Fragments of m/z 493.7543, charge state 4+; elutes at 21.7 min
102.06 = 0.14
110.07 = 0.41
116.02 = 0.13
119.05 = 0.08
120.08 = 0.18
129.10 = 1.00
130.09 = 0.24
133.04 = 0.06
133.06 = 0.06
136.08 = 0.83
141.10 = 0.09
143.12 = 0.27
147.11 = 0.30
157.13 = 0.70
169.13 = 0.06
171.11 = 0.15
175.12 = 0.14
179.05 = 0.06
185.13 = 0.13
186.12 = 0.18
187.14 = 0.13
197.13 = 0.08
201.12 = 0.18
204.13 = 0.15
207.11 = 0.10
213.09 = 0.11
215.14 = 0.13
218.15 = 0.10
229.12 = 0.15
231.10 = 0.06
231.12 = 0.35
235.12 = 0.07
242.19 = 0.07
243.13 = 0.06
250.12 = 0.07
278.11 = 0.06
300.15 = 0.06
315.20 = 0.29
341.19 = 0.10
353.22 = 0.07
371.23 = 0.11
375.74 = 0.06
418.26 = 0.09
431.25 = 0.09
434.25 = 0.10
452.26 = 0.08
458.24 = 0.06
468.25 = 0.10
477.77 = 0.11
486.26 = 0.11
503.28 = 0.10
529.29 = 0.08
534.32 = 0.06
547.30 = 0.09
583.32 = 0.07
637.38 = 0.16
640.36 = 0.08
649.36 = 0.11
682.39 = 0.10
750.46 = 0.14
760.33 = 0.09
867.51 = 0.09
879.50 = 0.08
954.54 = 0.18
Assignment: KLEN(+0.98)C(+57.02)NYAVELGKHPAK (leaning) / KLENC(+57.02)N(+0.98)YAVELGKHPAK (doubtful)
Species: Homo sapiens
Peak labels, taking the likeliest candidate:
mz,ion
102.06,imm. E
110.07,imm. H
129.10,y1-H2O
130.09,y1-NH3
133.04,imm. C(cam)
136.08,imm. Y
147.11,y1
201.12,y2-NH3
218.15,y2
235.12,b4-NH3++
242.19,b2
300.15,int(AVE)
315.20,y3
353.22,b3-H2O
371.23,b3
375.74,y7++
431.25,y8-H2O++
434.25,y4-H2O
452.26,y4
468.25,b4-H2O
486.26,b4
637.38,y6
750.46,y7
760.33,b6
879.50,y8

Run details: Taxonomy: Homo sapiens. The sample: strain: HUVEC (primary human umbilical vein endothelial cells); material: endothelial cells; treatment: interleukin 1-beta; extract: cytoplasmic fraction; method: Q Exactive, data-dependent acquisition, label-free. Proteolysis: trypsin. Ion dissociation was performed by HCD.